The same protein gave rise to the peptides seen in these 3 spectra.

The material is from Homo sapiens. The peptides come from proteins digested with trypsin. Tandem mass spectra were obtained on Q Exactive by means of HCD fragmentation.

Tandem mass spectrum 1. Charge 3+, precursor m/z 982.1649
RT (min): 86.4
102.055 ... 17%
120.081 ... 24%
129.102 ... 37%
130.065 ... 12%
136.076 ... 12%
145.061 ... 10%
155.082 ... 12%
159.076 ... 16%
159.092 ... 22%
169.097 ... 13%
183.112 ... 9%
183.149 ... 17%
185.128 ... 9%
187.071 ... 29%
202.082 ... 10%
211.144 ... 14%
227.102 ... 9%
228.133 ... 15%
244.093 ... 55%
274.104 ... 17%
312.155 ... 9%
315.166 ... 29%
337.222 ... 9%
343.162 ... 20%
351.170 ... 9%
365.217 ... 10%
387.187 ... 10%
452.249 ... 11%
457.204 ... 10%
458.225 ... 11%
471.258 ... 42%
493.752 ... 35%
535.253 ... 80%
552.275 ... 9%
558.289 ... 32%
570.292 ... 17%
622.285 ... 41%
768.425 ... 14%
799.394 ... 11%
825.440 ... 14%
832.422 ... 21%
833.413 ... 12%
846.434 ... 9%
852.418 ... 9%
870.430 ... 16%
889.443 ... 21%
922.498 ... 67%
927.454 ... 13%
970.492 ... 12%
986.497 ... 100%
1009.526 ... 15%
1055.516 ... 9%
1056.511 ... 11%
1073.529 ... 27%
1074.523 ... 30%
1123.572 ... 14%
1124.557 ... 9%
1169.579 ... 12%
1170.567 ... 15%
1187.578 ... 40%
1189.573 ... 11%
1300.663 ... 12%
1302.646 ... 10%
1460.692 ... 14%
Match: DAGVGGLTQAGFLSGELALNSPGPLSPSGM[+15.9949]K - 99%
Fragment ions: y3 351.17; y5 535.25; y6 622.29; y8 832.42; y9 889.44; y10 986.50; y10++ 493.75; y11 1073.53; y12 1187.58; y13 1300.66; b2 187.07; b3 244.09; b4 343.16; b6 457.20; b7 570.29; b9 799.39; b10 870.43; b11 927.45; b12 1074.52; b16 1460.69; y1-H2O 129.10; y5-CH4SO 471.26; y6-CH4SO 558.29; y8-CH4SO 768.43; y10-CH4SO 922.50; y11-CH4SO 1009.53; y11-H2O 1055.52; y12-CH4SO 1123.57; b7-H2O 552.28; b10-H2O 852.42; b12-H2O 1056.51; a2 159.08; a4 315.17; int(SG) 145.06; int(PG) 155.08; int(PL-CO) 183.15; int(LA) 185.13; int(NS) 202.08; int(PL) 211.14; int(LN) 228.13; int(SGE) 274.10; int(PGPL) 365.22; int(LSGE) 387.19; int(PGPLS) 452.25; imm. E 102.06; imm. F 120.08

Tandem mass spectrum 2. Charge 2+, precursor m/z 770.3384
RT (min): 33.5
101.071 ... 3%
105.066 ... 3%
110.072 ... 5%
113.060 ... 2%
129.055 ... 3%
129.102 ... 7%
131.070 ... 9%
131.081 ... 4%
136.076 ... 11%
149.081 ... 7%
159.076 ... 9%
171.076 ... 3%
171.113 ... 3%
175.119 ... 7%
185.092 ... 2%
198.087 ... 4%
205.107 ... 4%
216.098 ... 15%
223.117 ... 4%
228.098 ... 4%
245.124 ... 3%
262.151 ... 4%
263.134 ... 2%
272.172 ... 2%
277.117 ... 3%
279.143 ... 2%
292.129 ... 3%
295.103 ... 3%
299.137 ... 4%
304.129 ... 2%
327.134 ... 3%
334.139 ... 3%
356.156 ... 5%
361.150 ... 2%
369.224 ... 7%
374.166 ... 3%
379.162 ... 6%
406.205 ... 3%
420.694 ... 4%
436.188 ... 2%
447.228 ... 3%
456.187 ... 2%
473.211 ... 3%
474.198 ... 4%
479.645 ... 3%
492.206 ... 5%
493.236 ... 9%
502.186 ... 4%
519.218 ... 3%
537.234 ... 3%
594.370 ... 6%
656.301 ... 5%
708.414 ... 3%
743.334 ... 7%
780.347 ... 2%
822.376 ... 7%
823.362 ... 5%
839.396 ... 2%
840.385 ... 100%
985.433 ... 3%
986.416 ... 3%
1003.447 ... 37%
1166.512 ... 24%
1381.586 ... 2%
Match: GTSQYYPSYSGSSR - 99%
Fragment ions: y1 175.12; y2 262.15; y4 406.21; y5 493.24; y6 656.30; y7 743.33; y8 840.39; y8++ 420.69; y9 1003.45; y10 1166.51; b2 159.08; b4 374.17; b5 537.23; y2-NH3 245.12; y8-H2O 822.38; y8-NH3 823.36; y9-H2O 985.43; y9-NH3 986.42; b3-H2O 228.10; b4-H2O 356.16; b5-H2O 519.22; a2 131.08; int(PS) 185.09; int(SQ-H2O) 198.09; int(SQ) 216.10; int(QY) 292.13; int(YY-CO) 299.14; int(YY) 327.13; int(SQY-H2O) 361.15; int(SQY) 379.16; int(PSYSG) 492.21; imm. Q 101.07; imm. Y 136.08

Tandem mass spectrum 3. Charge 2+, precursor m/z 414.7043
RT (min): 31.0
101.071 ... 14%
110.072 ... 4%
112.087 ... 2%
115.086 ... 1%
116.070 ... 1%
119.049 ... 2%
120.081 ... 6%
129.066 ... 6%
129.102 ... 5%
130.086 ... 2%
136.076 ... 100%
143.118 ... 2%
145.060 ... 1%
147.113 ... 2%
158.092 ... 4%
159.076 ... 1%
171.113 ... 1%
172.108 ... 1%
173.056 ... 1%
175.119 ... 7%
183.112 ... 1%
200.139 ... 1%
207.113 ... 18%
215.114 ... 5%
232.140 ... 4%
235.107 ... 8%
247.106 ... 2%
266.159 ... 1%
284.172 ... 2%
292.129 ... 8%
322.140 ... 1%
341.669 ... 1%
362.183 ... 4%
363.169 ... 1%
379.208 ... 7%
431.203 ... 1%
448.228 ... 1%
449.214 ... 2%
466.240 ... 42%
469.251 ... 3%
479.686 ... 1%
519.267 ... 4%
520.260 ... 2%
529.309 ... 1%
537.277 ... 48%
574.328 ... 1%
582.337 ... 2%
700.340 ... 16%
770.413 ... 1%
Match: GAYASFGR - 99%
Fragment ions: y1 175.12; y2 232.14; y3 379.21; y4 466.24; y5 537.28; y6 700.34; b2 129.07; b3 292.13; b4 363.17; y1-NH3 158.09; y2-NH3 215.11; y3-NH3 362.18; y4-H2O 448.23; y4-NH3 449.21; y5-H2O 519.27; y6-H2O++ 341.67; a2 101.07; int(AS) 159.08; int(AY-CO) 207.11; int(AY) 235.11; int(YAS) 322.14; imm. R-NH3 112.09; imm. F 120.08; imm. Y 136.08

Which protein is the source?
Transcription factor E2-alpha (TCF3, P15923).

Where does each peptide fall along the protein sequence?
GAYASFGR (106-113), DAGVGGLTQAGFLSGELALNSPGPLSPSGMK (114-144), GTSQYYPSYSGSSR (145-158).

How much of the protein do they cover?
Together they cover 53 out of 654 residues (8%).